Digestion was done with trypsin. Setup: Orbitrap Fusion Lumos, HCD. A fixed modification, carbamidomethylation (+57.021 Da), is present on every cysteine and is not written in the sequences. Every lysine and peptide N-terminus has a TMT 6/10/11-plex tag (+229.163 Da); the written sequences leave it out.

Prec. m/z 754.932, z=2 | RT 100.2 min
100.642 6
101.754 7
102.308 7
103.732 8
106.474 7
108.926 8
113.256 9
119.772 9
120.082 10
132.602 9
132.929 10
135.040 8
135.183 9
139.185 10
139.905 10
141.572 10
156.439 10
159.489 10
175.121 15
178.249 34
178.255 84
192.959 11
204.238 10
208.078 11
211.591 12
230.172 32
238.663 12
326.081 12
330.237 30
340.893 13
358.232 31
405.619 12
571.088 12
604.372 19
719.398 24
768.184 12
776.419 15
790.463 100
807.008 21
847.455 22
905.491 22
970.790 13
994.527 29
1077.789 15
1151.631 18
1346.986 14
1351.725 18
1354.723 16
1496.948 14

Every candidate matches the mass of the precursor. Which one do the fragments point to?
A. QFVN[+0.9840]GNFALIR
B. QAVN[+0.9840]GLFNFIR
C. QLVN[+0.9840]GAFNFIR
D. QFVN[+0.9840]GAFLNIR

Final answer: D, QFVN[+0.9840]GAFLNIR. Count of matched b and y ions: 8 for A, 3 for B, 3 for C and 10 for D.

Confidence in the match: secure
Labelled peaks:
175.121	y1
790.463	y7
905.491	y8
1151.631	y10
358.232	b1
604.372	b3
719.398	b4
776.419	b5
847.455	b6
994.527	b7
330.237	a1
120.082	imm(F)
230.172	cleaved tag